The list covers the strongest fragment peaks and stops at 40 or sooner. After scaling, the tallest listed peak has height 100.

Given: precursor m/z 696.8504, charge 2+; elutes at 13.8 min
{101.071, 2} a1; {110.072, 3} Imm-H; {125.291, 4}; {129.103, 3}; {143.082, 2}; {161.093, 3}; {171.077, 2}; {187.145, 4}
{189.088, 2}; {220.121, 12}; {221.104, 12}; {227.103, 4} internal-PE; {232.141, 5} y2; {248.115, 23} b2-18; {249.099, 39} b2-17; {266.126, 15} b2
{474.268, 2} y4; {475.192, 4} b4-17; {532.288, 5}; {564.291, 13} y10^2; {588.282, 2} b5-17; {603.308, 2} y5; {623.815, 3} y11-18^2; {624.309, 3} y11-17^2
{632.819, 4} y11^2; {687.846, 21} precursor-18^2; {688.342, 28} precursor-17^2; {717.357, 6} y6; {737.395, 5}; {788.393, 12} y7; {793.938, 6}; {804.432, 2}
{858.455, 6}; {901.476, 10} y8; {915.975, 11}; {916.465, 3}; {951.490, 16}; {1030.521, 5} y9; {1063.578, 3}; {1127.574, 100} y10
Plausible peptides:
1. QHPEIANEIEGR - 99%
Modified residues: none
Monoisotopic mass: 1391.6793 Da
Mass error: +5.0 ppm
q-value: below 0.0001
Protein: Protein RecA (recA, A0A8S0WQA3)
Protein positions: 312-323
Species: Acididesulfobacillus acetoxydans
Measured neutral mass: 1391.686 Da
Order not shown by the fragments: I9-E10, G11-R12

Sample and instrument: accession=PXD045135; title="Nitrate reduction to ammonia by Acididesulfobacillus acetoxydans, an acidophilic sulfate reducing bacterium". Material from Acididesulfobacillus acetoxydans was analysed. Sample conditions: strain: DSM 29876; material: cells; medium: anoxic basal medium with glycerol and yeast extract; time: mid-exponential phase; treatment: sulfate as electron acceptor (20 mM sulfate). Enzyme used for proteolysis: trypsin. Acquired on Orbitrap Exploris 480 with HCD.